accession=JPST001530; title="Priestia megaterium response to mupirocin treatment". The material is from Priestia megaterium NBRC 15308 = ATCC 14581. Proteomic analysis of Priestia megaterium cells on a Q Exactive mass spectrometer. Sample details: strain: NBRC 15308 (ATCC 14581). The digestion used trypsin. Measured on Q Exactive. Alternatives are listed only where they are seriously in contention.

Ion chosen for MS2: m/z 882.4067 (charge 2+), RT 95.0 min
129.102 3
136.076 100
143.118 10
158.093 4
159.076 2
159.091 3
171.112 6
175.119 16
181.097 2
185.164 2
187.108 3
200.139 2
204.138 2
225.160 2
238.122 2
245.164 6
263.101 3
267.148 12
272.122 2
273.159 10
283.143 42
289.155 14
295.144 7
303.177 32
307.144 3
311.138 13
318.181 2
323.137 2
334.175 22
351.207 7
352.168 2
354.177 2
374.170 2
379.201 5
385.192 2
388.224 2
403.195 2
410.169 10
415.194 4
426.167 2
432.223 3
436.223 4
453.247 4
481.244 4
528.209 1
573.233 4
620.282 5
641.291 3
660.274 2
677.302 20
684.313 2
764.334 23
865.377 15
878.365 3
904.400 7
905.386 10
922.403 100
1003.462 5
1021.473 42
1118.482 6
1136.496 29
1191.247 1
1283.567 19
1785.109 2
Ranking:
  GIYFFDVGTSGGMEGAR, almost certain, 99%
Mods: none
Molecular formula: C78H114N20O25S
Monoisotopic mass: 1762.7985 Da
Precursor error: +0.2 ppm
Cleavages seen: 13 of 16
Peak identities:
- 136.076: immonium Y
- 143.118: a2+
- 158.093: y1-NH3+
- 159.076: int GT
- 171.112: b2+
- 175.119: y1+
- 263.101: int FD
- 267.148: int FF-CO
- 272.122: int DVG
- 283.143: int YF-CO
- 295.144: int FF
- 303.177: y3+
- 311.138: int YF
- 334.175: b3+
- 410.169: int FFD
- 415.194: y4-NH3+
- 432.223: y4+
- 453.247: a4+
- 481.244: b4+
- 573.233: int YFFD
- 620.282: y6+
- 660.274: y7-NH3+
- 677.302: y7+
- 764.334: y8+
- 865.377: y9+
- 904.400: y10-H2O+
- 922.403: y10+
- 1003.462: y11-H2O+
- 1021.473: y11+
- 1118.482: y12-H2O+
- 1136.496: y12+
- 1283.567: y13+